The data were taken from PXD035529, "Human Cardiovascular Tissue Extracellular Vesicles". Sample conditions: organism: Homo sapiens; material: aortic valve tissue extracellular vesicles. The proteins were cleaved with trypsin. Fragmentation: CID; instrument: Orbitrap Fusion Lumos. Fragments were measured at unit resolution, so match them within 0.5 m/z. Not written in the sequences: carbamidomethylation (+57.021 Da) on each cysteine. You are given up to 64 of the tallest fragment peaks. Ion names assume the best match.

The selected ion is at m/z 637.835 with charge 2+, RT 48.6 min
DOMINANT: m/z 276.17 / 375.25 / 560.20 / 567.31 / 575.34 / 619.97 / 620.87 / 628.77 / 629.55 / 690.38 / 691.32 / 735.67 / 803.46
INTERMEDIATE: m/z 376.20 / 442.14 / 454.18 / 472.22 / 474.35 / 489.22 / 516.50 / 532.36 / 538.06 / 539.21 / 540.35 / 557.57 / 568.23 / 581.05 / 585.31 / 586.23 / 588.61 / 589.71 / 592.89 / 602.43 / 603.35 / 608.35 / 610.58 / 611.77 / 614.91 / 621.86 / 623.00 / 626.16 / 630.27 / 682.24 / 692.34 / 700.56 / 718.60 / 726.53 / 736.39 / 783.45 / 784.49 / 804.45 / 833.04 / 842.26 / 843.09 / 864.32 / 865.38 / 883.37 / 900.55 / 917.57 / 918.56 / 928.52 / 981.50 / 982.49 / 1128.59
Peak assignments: 276.17 -> y2+, 375.25 -> y3+, 376.20 -> y3+ M+1, 454.18 -> b4-H2O+, 472.22 -> b4+, 474.35 -> y4+, 567.31 -> b5-H2O+, 575.34 -> y5+, 585.31 -> b5+, 586.23 -> b5+ M+1, 628.77 -> p-H2O++, 682.24 -> b6-H2O+, 690.38 -> y6+, 691.32 -> y6+ M+1, 783.45 -> b7-H2O+, 803.46 -> y7+, 804.45 -> y7+ M+1, 883.37 -> b8-NH3+, 900.55 -> b8+ or y8-NH3+, 917.57 -> y8+, 918.56 -> y8+ M+1, 981.50 -> b9-H2O+, 1128.59 -> y10-NH3+
Top hit: EDLNLDTVVTR [99%]
Modified residues: none
Calculated mass: 1273.6514 Da
Share of listed intensity explained: 43%
Cleavages seen: 7 of 10
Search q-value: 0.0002
Protein: Phage structural protein (NCTC503_02171, A0A4V6KEY6)
Protein positions: 194-204
Protein's organism: Hathewaya histolytica
Measured neutral mass: 1273.655 Da
Residues the ladder does not order: E1-L3, T10-R11